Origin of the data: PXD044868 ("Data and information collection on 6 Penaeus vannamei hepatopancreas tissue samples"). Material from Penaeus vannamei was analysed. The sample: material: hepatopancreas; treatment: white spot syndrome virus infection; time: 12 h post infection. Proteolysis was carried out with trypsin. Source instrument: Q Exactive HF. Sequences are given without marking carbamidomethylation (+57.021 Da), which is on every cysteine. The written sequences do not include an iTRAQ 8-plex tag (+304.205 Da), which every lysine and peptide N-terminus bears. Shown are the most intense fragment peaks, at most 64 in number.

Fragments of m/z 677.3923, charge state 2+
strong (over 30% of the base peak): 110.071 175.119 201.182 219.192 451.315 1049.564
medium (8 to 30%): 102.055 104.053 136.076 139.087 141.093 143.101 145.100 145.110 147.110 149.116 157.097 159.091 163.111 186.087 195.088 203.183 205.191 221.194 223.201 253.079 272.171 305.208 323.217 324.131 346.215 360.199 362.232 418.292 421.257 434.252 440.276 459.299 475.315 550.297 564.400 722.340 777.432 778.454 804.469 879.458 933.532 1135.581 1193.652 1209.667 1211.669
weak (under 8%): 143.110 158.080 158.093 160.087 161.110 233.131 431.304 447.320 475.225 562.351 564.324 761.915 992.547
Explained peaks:
y1 +R	175.12
y3 +FV	421.26
y4 +E	550.30
y7 +SLE	879.46
y8 +L	992.55
b1 +G	362.23
b2 +L	475.32
b3 +S	562.35
b5 +LE	804.47
b6 +E	933.53
y1-17	158.09
a2	447.32
E immonium	102.06
Top candidate: GLSLEEFVR [0.90]
Modifications: only the fixed ones
Elemental formula: C54[13C]7H100N15[15N]O18
Backbone bonds with an ion: 6 of 8
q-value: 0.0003
From protein: Putative tyrosine-protein phosphatase non-receptor type 9 (C7M84_020949, A0A3R7LPY3)
Neutral mass: 1352.770 Da
Order not fixed by the main ion series: L4-E5, F7-V8